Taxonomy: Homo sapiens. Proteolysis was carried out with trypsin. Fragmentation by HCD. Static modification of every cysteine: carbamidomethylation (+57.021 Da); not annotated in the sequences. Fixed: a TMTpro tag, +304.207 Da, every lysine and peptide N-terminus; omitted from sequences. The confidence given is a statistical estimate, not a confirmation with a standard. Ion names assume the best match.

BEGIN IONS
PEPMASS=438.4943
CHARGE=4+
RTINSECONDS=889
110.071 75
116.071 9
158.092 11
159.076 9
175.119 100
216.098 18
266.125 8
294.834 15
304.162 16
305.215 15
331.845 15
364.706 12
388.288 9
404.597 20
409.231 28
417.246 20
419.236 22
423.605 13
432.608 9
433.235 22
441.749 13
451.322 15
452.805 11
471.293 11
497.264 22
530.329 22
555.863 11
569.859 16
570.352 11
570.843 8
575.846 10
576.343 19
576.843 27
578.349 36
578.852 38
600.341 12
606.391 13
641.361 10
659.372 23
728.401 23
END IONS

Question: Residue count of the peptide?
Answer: It contains 12 residues.

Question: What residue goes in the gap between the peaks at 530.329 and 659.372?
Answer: Peak-to-peak difference 129.043; matches glutamate (E), residue mass 129.043.

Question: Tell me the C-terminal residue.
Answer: R, that is, arginine.

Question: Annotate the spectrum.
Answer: 175.119 [y1] | 304.162 [y2] | 417.246 [y3] | 530.329 [y4] | 659.372 [y5] | 600.341 [b3] | 728.401 [b4] | 364.706 [b4(2+)] | 433.235 [b5(2+)] | 497.264 [b6(2+)] | 331.845 [b6(3+)] | 158.092 [y1-NH3] | 641.361 [y5-H2O] | 266.125 [int(HQ)] | 110.071 [H immonium] | 305.215 [intact tag]

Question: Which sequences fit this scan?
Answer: {"GTHQHQVELIER": 0.99}

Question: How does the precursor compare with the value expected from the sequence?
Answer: Theoretical m/z = 438.4934, thus error = +2.0 ppm.